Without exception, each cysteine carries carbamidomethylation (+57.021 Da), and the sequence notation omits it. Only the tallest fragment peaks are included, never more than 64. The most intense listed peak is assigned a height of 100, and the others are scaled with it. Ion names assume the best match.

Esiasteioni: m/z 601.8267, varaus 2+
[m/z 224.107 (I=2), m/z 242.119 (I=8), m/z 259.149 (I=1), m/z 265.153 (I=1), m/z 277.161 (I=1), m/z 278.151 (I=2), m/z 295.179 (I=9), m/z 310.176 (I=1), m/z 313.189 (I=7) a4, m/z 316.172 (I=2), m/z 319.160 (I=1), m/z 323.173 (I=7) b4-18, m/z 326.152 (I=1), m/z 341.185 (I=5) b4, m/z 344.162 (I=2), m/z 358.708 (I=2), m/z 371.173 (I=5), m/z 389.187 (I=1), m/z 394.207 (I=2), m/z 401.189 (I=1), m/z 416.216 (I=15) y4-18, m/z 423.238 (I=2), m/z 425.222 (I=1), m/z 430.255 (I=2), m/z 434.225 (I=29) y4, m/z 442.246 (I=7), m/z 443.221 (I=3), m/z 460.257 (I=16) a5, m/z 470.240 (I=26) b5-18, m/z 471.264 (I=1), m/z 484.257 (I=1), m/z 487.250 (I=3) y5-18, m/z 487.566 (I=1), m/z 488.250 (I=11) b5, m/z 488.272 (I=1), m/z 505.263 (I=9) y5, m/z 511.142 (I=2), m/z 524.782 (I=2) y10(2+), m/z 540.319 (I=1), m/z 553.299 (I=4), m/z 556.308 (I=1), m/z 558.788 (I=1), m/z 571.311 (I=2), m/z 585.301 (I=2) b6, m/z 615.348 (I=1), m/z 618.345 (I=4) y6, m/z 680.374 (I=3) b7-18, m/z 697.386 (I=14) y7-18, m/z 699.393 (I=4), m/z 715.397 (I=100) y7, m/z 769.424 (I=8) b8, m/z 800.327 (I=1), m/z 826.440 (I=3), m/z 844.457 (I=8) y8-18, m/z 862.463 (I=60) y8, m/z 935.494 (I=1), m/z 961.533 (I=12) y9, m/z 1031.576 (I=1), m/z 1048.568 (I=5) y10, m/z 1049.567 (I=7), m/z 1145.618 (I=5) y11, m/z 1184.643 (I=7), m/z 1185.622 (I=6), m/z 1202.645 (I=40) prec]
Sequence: GPSVFPLAP[Oxidation]SSK
ID confidence: 65%

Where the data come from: Digest: trypsin. The measurements were made on Q Exactive.